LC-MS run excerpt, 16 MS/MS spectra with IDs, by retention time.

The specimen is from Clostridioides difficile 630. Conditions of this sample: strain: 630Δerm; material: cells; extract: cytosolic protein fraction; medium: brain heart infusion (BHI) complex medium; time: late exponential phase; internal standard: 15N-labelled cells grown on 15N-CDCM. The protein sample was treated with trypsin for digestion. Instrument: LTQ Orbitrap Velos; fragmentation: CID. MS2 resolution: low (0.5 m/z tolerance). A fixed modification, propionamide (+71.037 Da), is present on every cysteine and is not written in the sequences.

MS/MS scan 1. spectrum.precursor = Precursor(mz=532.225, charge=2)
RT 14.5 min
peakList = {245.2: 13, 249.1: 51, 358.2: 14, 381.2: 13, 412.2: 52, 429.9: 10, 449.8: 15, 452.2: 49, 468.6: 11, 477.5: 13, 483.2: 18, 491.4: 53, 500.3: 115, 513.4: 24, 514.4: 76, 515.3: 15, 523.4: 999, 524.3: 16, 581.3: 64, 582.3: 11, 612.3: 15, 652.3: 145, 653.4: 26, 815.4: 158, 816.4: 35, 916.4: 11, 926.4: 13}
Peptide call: M[Oxidation]TYAEAM[Oxidation]SK (prob. 99%)
Fragment assignments:
y3: 381.2
y4: 452.2
y5: 581.3
y6: 652.3
y7: 815.4
b2: 249.1
b3: 412.2
b4: 483.2
b5: 612.3
precursor-H2O 2+: 523.4
y5 isotope: 582.3
y6 isotope: 653.4
y7 isotope: 816.4

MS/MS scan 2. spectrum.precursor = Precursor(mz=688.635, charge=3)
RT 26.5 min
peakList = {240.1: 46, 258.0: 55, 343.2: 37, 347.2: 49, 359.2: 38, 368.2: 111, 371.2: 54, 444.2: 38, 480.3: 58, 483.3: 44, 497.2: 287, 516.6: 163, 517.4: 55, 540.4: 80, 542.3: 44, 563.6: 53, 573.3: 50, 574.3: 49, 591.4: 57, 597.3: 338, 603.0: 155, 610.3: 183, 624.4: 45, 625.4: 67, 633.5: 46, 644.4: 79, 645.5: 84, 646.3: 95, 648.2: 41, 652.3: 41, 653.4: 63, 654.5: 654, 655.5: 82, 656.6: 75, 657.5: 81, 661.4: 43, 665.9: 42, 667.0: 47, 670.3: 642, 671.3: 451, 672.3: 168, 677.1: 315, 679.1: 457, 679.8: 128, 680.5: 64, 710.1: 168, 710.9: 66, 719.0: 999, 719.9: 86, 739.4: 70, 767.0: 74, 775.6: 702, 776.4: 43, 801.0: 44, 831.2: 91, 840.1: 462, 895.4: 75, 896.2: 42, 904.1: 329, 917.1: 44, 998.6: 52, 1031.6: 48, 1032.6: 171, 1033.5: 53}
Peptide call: EQQELENNNDM[Oxidation]KEVDGR (prob. 99%)
Fragment assignments:
y3: 347.2
y8 2+: 483.3
y9 2+: 540.4
y10 2+: 597.3
y11 2+: 654.5
y12 2+: 719.0
y13 2+: 775.6
y14 2+: 840.1
y15 2+: 904.1
y15 3+: 603.0
b2: 258.0
b15 2+: 917.1
y12-H2O 2+: 710.1
b2-H2O: 240.1
b3-H2O: 368.2
b4-H2O: 497.2
b5-H2O: 610.3
y11-H2O 2+ or y16 3+: 645.5

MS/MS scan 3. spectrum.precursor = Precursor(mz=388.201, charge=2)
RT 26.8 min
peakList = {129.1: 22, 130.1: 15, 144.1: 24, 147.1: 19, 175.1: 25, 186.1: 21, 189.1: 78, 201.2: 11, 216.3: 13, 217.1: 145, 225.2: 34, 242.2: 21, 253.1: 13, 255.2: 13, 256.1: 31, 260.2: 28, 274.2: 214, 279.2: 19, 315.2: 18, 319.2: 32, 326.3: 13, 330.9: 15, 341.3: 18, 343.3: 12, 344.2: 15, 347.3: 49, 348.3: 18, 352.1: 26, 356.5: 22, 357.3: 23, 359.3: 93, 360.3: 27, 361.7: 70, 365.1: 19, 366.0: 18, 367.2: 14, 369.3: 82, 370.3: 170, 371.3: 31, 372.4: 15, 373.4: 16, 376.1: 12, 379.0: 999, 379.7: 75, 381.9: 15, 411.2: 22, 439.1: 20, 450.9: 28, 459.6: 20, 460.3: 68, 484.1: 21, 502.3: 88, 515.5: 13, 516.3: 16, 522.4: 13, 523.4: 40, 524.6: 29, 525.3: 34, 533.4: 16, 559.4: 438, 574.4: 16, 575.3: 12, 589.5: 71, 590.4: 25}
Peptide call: DTGIDVR (prob. 95%)
Fragment assignments:
y1: 175.1
y5: 559.4
b2: 217.1
b3-H2O: 256.1
b4-H2O: 369.3
a2: 189.1
a4: 359.3
y2 or b3: 274.2
b5 or y4: 502.3
precursor-H2O 2+: 379.0

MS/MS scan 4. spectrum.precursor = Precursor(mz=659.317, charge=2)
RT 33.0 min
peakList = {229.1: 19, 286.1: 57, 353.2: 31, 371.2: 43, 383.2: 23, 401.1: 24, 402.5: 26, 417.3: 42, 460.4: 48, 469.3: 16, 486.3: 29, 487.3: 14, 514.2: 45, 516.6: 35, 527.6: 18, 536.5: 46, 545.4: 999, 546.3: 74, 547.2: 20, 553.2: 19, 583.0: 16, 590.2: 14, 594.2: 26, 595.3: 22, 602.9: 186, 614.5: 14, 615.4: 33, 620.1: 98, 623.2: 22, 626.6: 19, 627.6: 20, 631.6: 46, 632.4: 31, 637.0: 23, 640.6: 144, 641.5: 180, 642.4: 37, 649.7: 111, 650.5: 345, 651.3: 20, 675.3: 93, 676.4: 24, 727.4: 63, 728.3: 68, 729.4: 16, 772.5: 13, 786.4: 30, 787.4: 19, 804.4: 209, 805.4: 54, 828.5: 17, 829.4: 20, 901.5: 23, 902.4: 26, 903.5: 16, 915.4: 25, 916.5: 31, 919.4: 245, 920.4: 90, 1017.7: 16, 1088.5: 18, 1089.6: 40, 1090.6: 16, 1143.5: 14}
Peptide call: LDGLDEEENKR (prob. 99%)
Fragment assignments:
y3: 417.3
y4: 546.3
y5: 675.3
y6: 804.4
y7: 919.4
y7 2+: 460.4
y9: 1089.6
y9 2+: 545.4
y10 2+: 602.9
b3: 286.1
b5: 514.2
b10: 1143.5
y6-H2O: 786.4
y7-NH3: 902.4
a4: 371.2
a5: 486.3
a6: 615.4
precursor-H2O 2+: 650.5
y4 isotope: 547.2
y5 isotope: 676.4
y6 isotope: 805.4
y7-NH3 isotope: 903.5
y7 isotope: 920.4
y9 isotope: 1090.6

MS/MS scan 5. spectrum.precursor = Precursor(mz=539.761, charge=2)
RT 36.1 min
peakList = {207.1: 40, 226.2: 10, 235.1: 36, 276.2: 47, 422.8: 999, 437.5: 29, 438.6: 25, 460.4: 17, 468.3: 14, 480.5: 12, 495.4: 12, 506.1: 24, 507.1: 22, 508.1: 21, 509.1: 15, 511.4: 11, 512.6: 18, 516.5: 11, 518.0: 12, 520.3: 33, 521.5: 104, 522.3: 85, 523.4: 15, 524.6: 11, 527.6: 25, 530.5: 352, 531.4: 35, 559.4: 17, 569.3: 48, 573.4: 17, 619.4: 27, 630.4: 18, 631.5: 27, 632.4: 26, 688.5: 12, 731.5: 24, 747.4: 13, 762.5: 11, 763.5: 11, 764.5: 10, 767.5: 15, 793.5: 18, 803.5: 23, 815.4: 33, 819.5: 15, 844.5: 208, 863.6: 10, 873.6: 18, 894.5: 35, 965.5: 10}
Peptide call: SFPQVEDTR (prob. 99%)
Fragment assignments:
y2: 276.2
y4: 520.3
y5: 619.4
y7: 844.5
y7 2+: 422.8
b2: 235.1
b7: 803.5
a2: 207.1
precursor-H2O 2+: 530.5

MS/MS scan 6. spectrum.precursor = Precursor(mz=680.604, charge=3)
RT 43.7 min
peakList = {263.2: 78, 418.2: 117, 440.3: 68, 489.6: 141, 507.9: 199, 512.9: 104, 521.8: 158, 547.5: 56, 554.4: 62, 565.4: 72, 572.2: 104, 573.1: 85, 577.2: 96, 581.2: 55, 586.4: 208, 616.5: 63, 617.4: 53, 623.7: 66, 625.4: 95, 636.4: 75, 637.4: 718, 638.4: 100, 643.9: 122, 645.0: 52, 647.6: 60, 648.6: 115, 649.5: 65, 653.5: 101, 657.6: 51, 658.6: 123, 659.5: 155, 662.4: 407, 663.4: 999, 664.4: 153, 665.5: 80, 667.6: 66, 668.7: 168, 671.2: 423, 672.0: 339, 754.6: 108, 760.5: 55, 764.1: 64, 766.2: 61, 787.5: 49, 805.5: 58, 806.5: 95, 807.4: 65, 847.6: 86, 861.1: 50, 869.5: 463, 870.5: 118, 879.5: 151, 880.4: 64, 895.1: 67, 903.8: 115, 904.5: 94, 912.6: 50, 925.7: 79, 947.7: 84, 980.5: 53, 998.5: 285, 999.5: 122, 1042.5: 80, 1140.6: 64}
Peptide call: SEREDM[Oxidation]DYEDEDYISK (prob. 99%)
Fragment assignments:
y5: 625.4
y6: 754.6
y7: 869.5
y8: 998.5
y14 2+: 912.6
b7: 879.5
b7 2+: 440.3
b8: 1042.5
b8 2+: 521.8
b9 2+: 586.4
b10 2+: 643.9
b13 2+: 847.6
b15 2+: 947.7
y8-H2O: 980.5
b8-H2O 2+: 512.9
b14 2+ or y14-H2O 2+: 903.8
y7 isotope: 870.5
b7 isotope: 880.4
y8 isotope: 999.5

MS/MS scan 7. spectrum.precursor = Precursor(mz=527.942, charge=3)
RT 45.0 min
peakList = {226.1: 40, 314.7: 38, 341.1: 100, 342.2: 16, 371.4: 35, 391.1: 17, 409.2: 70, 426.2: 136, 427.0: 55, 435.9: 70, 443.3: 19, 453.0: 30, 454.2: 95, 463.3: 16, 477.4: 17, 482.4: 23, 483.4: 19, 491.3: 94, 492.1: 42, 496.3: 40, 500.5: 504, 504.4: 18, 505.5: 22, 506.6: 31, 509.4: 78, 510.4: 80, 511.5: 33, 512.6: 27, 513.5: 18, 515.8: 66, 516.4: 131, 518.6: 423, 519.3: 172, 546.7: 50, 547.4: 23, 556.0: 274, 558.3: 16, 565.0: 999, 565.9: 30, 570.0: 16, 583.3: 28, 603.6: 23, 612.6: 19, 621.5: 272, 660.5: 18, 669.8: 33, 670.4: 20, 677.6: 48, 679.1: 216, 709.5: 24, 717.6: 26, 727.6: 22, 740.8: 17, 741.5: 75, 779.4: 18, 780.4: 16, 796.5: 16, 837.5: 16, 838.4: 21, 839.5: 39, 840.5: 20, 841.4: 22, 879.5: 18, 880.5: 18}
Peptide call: [Gln->pyro-Glu]-QNDLEEEIKGPAKK (prob. 99%)
Fragment assignments:
y6 2+: 314.7
y7: 741.5
y8 2+: 435.9
y10 2+: 565.0
y11 2+: 621.5
y12 2+: 679.1
b2: 226.1
b3: 341.1
b4: 454.2
b5: 583.3
b7: 841.4
y5-H2O: 482.4
y10-H2O 2+: 556.0
a4 or y4-NH3: 426.2
y13 3+ or y9-H2O 2+: 491.3
y9 2+ or y5: 500.5

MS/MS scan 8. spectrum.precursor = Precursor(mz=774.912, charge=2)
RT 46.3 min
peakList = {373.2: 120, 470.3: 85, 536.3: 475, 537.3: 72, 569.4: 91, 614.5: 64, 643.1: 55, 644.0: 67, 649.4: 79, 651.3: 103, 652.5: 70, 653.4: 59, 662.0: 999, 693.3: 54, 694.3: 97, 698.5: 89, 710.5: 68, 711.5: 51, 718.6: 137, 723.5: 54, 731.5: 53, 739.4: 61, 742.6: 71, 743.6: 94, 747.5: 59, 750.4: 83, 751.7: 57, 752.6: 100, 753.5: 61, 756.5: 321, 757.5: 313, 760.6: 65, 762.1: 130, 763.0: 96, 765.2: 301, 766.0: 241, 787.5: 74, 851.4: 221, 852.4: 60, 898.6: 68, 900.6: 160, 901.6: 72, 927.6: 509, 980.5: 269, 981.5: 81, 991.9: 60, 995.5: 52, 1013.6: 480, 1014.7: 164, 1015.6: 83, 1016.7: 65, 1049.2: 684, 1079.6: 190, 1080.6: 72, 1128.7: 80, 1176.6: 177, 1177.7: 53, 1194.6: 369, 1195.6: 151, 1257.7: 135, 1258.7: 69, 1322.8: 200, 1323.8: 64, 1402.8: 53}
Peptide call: IIKDVETVDYPEK (prob. 99%)
Fragment assignments:
y3: 373.2
y4: 536.3
y5: 651.3
y6: 750.4
y7: 851.4
y8: 980.5
y9: 1079.6
y10: 1194.6
y11: 1322.8
y11 2+: 662.0
y12 2+: 718.6
b4: 470.3
b5: 569.4
b6: 698.5
b8: 898.6
b9: 1013.6
b12: 1402.8
b9-H2O: 995.5
b10 or y10-H2O: 1176.6
y4 isotope: 537.3
y7 isotope: 852.4
y8 isotope: 981.5
b9 isotope: 1014.7
y9 isotope: 1080.6
y10 isotope: 1195.6
y11 isotope: 1323.8

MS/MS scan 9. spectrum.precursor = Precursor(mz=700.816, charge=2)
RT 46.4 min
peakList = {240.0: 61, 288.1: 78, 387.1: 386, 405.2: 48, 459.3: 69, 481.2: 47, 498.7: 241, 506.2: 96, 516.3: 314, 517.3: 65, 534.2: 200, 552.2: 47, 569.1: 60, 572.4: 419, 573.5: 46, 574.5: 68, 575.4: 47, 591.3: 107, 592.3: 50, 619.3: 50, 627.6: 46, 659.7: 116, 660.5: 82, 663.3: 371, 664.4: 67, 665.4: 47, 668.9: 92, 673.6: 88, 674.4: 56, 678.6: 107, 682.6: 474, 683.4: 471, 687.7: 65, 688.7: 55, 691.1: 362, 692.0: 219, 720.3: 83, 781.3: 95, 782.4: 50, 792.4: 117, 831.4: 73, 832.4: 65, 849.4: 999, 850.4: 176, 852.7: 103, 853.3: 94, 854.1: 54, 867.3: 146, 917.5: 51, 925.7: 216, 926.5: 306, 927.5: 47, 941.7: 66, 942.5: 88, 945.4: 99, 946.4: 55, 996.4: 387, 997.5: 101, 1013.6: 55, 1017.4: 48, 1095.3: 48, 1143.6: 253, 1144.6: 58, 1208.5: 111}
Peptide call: EQFFGEM[Oxidation]GGNLR (prob. 99%)
Fragment assignments:
y2: 288.1
y4: 459.3
y5: 516.3
y6: 663.3
y7: 792.4
y8: 849.4
y9: 996.4
y9 2+: 498.7
y10: 1143.6
y10 2+: 572.4
b3: 405.2
b4: 552.2
y8-H2O: 831.4
b2-H2O: 240.0
b3-H2O: 387.1
b4-H2O: 534.2
b5-H2O: 591.3
b6-H2O: 720.3
b7-H2O: 867.3
b11-H2O: 1208.5
y5 isotope: 517.3
y6 isotope: 664.4
y8 isotope: 850.4
y9 isotope: 997.5
y10 isotope: 1144.6

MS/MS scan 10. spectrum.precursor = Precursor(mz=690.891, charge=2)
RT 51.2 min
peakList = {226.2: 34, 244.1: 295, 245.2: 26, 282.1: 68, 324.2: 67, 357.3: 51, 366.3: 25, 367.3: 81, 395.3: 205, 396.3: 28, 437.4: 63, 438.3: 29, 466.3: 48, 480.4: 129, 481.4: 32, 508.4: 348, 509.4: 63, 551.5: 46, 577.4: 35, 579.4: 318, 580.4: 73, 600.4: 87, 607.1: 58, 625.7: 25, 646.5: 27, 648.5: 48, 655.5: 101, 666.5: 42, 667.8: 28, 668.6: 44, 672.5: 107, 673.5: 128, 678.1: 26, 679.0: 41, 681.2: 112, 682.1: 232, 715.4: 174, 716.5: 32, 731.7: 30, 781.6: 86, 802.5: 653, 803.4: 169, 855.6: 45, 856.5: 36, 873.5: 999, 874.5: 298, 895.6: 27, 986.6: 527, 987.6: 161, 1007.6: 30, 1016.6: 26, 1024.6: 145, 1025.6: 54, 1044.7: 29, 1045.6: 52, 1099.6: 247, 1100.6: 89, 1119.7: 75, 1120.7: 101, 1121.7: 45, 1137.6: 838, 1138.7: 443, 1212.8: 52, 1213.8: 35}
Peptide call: APILLASDNEIPK (prob. 99%)
Fragment assignments:
y2: 244.1
y3: 357.3
y5: 600.4
y6: 715.4
y7: 802.5
y8: 873.5
y8 2+: 437.4
y9: 986.6
y10: 1099.6
y11: 1212.8
y11 2+: 607.1
y12 2+: 655.5
b3: 282.1
b4: 395.3
b5: 508.4
b6: 579.4
b7: 666.5
b8: 781.6
b9: 895.6
b10: 1024.6
b11: 1137.6
y2-H2O: 226.2
b7-H2O: 648.5
b10-NH3: 1007.6
b11-H2O: 1119.7
b11-NH3: 1120.7
a4: 367.3
a5: 480.4
a6: 551.5
precursor-H2O 2+: 682.1
b4 isotope: 396.3
b5 isotope: 509.4
b6 isotope: 580.4
y6 isotope: 716.5
y7 isotope: 803.4
y8 isotope: 874.5
y9 isotope: 987.6
b10 isotope: 1025.6
y10 isotope: 1100.6
b11-NH3 isotope: 1121.7
b11 isotope: 1138.7
y11 isotope: 1213.8

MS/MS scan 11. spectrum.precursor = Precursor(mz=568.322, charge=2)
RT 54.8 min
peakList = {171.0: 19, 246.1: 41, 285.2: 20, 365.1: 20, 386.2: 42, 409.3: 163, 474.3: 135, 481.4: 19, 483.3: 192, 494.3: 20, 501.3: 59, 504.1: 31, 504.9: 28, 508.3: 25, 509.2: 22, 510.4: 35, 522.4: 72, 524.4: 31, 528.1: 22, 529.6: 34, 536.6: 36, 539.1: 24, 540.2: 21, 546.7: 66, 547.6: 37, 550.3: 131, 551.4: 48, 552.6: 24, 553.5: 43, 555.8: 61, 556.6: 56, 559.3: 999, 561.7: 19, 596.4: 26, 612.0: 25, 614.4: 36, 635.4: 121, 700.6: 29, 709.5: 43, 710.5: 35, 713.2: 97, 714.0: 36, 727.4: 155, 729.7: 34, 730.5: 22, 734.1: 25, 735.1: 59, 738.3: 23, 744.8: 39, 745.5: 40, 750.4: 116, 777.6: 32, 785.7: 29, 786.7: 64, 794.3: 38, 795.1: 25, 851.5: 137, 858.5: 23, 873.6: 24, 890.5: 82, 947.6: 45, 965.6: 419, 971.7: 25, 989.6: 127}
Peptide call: GINTDLLYVK (prob. 99%)
Fragment assignments:
y2: 246.1
y3: 409.3
y4: 522.4
y5: 635.4
y6: 750.4
y7: 851.5
y8: 965.6
b3: 285.2
b4: 386.2
b5: 501.3
b6: 614.4
b7: 727.4
b8: 890.5
b9: 989.6
y8-H2O: 947.6
y8-H2O 2+: 474.3
b6-H2O: 596.4
b7-H2O: 709.5
y8 2+ or b5-H2O: 483.3
precursor-H2O 2+: 559.3

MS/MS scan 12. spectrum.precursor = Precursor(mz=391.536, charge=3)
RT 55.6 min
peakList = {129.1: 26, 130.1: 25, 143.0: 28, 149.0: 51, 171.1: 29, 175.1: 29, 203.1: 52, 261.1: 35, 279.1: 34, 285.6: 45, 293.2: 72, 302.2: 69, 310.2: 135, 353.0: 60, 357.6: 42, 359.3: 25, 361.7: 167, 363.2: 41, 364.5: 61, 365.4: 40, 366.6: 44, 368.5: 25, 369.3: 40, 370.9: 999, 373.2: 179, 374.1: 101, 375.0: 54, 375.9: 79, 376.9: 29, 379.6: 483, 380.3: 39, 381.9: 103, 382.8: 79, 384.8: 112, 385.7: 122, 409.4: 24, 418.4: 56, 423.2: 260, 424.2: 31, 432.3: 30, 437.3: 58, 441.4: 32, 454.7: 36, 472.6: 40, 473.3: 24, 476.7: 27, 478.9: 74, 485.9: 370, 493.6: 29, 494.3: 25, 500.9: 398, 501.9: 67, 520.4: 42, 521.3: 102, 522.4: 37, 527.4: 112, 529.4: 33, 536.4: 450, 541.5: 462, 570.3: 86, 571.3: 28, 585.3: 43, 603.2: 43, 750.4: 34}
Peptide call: TTREDFLYK (prob. 99%)
Fragment assignments:
y2: 310.2
y3: 423.2
y4: 570.3
y7 2+: 485.9
y8 2+: 536.4
b2: 203.1
b3: 359.3
b5: 603.2
b6: 750.4
y8-H2O 2+: 527.4
a2: 175.1
precursor-H2O 3+: 385.7
y3 isotope: 424.2
y4 isotope: 571.3

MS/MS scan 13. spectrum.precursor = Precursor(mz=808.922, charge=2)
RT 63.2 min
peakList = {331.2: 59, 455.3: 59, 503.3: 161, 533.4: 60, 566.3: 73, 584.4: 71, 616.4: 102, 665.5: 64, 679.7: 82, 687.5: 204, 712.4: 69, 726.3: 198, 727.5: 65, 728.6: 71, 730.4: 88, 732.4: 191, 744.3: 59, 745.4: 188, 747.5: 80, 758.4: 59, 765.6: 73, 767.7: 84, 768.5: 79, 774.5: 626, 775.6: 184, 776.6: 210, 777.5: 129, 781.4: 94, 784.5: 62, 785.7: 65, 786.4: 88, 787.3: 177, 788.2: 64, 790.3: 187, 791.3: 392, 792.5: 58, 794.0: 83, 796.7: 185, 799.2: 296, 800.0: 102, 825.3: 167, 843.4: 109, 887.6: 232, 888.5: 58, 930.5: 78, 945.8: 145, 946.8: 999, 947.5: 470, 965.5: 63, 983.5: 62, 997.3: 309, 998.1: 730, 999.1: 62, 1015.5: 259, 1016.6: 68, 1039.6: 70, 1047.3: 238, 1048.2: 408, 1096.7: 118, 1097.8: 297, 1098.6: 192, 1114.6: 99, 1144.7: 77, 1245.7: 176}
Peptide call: EEITEQISALNELK (prob. 99%)
Fragment assignments:
y4: 503.3
y5: 616.4
y6: 687.5
y7: 774.5
y8: 887.6
y9: 1015.5
y10: 1144.7
y11: 1245.7
b6: 730.4
b7: 843.4
b8: 930.5
b10: 1114.6
b4-H2O: 455.3
b5-H2O: 584.4
b6-H2O: 712.4
b7-H2O: 825.3
b9-H2O: 983.5
y7 isotope: 775.6
y8 isotope: 888.5
y9 isotope: 1016.6

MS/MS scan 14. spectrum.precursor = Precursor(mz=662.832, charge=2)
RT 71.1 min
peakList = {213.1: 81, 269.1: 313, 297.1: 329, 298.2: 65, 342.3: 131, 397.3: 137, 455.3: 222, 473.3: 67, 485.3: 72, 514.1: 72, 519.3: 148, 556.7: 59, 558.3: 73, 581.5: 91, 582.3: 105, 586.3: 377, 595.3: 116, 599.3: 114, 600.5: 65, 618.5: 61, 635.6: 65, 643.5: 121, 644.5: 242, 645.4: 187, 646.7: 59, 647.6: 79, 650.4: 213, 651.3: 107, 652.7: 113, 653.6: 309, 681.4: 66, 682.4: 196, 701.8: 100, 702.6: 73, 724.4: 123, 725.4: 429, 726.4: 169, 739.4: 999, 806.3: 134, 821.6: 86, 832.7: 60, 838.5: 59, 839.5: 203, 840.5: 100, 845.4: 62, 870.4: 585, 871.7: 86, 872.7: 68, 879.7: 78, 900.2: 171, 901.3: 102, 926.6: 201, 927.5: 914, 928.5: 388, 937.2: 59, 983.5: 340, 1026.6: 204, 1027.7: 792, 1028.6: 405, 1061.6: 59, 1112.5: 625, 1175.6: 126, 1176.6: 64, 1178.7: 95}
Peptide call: VIELMGYDWAK (prob. 99%)
Fragment assignments:
y4: 519.3
y5: 682.4
y6: 739.4
y7: 870.4
y8: 983.5
y9: 1112.5
y9 2+: 556.7
b2: 213.1
b3: 342.3
b4: 455.3
b5: 586.3
b6: 643.5
b7: 806.3
b10: 1178.7
a5: 558.3
precursor-H2O 2+: 653.6

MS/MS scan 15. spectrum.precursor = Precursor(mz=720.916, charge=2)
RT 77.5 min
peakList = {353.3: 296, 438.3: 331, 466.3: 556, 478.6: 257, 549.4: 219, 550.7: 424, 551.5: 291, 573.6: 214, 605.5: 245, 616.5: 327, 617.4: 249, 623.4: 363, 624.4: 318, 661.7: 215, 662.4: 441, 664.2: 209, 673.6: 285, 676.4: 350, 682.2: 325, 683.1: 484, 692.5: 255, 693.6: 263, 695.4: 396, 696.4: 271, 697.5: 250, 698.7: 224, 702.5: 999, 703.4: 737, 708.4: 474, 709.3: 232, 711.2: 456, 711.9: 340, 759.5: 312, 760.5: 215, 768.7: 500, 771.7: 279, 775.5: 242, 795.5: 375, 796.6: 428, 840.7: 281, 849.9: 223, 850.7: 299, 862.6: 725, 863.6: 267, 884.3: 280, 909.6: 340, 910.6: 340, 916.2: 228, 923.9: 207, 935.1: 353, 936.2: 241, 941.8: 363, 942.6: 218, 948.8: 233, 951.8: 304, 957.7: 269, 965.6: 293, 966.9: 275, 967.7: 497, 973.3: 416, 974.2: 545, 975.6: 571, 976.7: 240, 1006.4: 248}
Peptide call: [Gln->pyro-Glu]-QALGILSILMDRK (prob. 90%)
Fragment assignments:
y4: 549.4
y5: 662.4
y6: 775.5
y7: 862.6
y8: 975.6
y10 2+: 573.6
b4: 353.3
b5: 466.3
precursor-H2O 2+: 711.9
y7 isotope: 863.6
y8 isotope: 976.7

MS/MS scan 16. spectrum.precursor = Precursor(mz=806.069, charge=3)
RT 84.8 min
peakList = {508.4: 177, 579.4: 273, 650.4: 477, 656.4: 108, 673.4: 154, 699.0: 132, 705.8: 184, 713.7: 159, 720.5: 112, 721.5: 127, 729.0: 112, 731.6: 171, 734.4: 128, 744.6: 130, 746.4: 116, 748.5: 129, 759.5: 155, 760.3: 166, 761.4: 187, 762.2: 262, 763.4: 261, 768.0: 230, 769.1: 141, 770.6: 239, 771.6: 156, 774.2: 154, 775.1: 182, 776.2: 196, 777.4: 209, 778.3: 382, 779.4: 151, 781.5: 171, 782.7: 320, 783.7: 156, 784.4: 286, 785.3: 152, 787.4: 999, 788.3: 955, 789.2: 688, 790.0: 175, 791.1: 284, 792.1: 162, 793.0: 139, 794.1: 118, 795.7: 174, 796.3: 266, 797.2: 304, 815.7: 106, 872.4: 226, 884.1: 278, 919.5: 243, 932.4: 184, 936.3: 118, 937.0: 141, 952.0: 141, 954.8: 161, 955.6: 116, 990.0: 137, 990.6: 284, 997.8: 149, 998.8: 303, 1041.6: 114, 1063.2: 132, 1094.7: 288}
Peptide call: DISDIEFGISQGIDYIAASFVR (prob. 90%)
Fragment assignments:
y4: 508.4
y5: 579.4
y6: 650.4
y9: 1041.6
y14 2+: 770.6
y16 2+: 872.4
y17 2+: 937.0
y20 2+: 1094.7
b6: 673.4
b9: 990.6
b16 2+: 884.1
b17 2+: 919.5
b19 2+: 998.8